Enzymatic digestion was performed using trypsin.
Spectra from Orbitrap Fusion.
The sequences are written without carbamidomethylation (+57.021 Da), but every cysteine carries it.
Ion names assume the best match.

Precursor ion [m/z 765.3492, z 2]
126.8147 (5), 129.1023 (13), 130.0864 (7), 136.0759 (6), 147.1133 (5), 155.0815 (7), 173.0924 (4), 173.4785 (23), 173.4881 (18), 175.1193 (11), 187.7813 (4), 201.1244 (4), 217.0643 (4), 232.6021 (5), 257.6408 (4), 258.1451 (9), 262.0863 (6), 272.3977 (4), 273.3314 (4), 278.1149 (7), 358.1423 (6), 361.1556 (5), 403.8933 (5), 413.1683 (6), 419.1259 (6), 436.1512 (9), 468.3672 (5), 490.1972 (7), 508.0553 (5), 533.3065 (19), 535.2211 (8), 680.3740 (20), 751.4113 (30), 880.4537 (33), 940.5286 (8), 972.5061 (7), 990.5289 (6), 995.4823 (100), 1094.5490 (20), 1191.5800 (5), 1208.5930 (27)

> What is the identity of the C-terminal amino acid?
Residue: arginine (R).

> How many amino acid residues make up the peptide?
14 residues.

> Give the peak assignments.
175.1193 is y1+ +R, 533.3065 is y5+, 680.3740 is y6+ +F, 751.4113 is y7+ +A, 880.4537 is y8+ +E, 995.4823 is y9+ +D, 1094.5490 is y10+ +V, 1208.5930 is y11+ +N, 436.1512 is b4+, 535.2211 is b5+ +V, 419.1259 is b4-NH3+, 201.1244 is int. SL, 262.0863 is int. M[+15.9949]N, 361.1556 is int. M[+15.9949]NV

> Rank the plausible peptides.
1. SSM[+15.9949]NVDEAFSSLAR [99%]

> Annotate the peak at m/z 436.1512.
m/z 436.1512, ion b4+, the first 4 residues (SSMN), charge 1+.

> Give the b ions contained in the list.
b4 and b5.

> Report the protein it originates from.
Ras-related protein Rab-13 (RAB13, P51153), residues 154 to 167.

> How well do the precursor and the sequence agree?
Theory gives m/z 765.3487; the error is then +0.7 ppm.